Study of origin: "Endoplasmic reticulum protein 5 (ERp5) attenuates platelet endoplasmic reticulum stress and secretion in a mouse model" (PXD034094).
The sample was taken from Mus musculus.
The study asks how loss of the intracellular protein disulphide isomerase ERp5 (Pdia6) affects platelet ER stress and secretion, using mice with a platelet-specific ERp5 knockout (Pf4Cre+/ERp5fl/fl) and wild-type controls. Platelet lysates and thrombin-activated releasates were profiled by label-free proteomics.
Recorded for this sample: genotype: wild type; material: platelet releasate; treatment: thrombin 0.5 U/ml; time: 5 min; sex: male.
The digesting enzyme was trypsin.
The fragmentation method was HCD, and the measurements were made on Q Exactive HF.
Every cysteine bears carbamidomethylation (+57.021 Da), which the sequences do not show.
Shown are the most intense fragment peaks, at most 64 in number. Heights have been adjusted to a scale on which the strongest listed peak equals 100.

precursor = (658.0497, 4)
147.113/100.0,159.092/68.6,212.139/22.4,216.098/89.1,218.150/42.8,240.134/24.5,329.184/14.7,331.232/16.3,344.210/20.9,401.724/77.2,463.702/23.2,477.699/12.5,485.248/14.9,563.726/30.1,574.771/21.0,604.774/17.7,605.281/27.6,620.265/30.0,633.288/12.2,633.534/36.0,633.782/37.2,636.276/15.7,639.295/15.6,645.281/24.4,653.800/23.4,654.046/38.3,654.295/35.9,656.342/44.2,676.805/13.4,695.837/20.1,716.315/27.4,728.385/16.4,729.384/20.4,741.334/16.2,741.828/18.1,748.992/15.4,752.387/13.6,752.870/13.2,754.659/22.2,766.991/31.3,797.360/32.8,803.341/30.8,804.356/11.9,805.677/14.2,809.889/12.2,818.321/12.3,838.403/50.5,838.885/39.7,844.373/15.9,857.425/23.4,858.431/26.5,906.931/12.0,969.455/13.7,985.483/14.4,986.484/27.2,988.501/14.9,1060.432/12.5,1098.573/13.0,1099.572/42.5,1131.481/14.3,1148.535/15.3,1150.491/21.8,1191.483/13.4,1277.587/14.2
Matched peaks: y1 +K 147.113, y2 +A 218.150, y3 +L 331.232, y6 2+ +RAE 344.210, y7 2+ +D 401.724, y9 +AD 988.501, y10 +C 1148.535, y10 2+ 574.771, y11 +E 1277.587, y11 2+ 639.295, y12 2+ +L 695.837, y13 2+ +L 752.387, y14 2+ +D 809.889, y15 2+ +G 838.403, y16 2+ +H 906.931, y19 2+ +ECC 1131.481, y19 3+ 754.659, y20 3+ +K 797.360, b2 +(+26)-VN 240.134, b7 2+ 477.699, b9 2+ +GD 563.726, b10 2+ +L 620.265, b11 2+ +L 676.805, b12 2+ +E 741.334, b19 3+ 766.991, a2 212.139, parent-NH3 4+ 653.800, parent-NH3 4+ isotope 654.046, parent-NH3 4+ 2nd isotope 654.295
Call: (+26)-VNKECCHGDLLECADDRAELAK - 75%
Precursor neutral mass: 2628.170 Da